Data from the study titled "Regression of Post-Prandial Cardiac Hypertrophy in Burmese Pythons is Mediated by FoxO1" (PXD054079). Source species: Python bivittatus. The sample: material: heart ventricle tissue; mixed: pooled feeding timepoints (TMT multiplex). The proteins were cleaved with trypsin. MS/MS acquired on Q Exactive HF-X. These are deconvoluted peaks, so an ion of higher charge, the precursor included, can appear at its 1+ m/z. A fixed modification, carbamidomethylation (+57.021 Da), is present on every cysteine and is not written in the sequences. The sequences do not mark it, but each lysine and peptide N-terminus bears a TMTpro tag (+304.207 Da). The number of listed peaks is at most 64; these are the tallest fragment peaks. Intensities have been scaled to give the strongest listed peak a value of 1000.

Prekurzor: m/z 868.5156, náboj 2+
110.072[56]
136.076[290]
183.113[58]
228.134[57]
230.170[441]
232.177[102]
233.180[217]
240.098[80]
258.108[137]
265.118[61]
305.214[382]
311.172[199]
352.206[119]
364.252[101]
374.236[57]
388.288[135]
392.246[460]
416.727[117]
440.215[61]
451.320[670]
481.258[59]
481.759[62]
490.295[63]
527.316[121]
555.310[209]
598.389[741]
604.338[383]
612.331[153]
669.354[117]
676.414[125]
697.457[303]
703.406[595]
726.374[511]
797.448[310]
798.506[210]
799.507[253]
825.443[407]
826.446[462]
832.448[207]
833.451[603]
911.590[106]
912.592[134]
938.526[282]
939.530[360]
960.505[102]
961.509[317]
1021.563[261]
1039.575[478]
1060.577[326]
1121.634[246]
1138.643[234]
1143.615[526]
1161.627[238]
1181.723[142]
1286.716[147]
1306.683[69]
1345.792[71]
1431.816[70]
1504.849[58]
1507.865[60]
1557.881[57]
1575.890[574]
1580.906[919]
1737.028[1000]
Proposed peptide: SYGGGVITVFK
Confidence: confident
Calculated monoisotopic mass: 1735.0166 Da; Precursor error: +0.1 ppm; Bonds covered: 10 of 10; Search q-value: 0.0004; Source protein: ADP-ribosylhydrolase ARH3 (ADPRHL2, A0A9F2RF14); Protein positions: 35-45; Organism: Python bivittatus; Observed mass: 1735.017 Da
Annotated peaks: 136.076 [immonium Y], 305.214 [whole tag], 364.252 [a1], 392.246 [b1], 451.320 [y1], 527.316 [a2], 555.310 [b2], 598.389 [y2], 612.331 [b3], 669.354 [b4], 697.457 [y3], 726.374 [b5], 797.448 [a6], 798.506 [y4], 825.443 [b6], 911.590 [y5], 938.526 [b7], 1021.563 [b8-H2O], 1039.575 [b8], 1138.643 [b9], 1181.723 [y9]